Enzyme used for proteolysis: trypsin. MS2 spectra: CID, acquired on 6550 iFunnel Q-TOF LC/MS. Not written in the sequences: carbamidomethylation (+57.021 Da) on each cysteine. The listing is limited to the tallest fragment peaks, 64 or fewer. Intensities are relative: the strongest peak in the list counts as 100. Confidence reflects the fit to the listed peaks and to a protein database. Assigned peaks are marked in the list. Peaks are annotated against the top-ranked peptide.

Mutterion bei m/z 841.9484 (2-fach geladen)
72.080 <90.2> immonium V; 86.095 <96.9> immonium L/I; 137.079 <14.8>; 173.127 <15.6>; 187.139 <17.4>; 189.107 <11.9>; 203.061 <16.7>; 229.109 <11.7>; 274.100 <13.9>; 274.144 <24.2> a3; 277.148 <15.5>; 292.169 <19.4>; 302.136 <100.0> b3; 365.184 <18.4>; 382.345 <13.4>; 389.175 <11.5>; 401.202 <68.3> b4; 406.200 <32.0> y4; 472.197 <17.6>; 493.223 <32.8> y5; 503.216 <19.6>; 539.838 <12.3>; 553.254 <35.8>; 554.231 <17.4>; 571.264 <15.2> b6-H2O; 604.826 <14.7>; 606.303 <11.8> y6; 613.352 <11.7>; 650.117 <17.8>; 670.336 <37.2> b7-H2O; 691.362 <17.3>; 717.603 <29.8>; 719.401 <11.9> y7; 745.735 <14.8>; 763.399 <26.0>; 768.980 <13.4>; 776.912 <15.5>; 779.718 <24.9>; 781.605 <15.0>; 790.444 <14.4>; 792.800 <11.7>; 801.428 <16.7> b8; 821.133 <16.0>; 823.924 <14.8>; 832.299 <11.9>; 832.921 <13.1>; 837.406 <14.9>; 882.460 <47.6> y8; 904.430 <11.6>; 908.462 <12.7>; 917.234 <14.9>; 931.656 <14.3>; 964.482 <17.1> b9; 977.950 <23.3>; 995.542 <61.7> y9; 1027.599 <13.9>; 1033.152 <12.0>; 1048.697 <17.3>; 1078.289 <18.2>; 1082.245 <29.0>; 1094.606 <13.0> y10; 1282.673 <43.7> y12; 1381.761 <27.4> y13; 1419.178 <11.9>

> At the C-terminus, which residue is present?
Lysine, K.

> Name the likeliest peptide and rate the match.
SDVVSTVIYLISDGSK
Chance of being right: 0.99

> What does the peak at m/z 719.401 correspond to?
The peak at m/z 719.401 is the ion y7, which here means the last 7 residues (LISDGSK), charge 1+.

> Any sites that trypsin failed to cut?
Count: 0.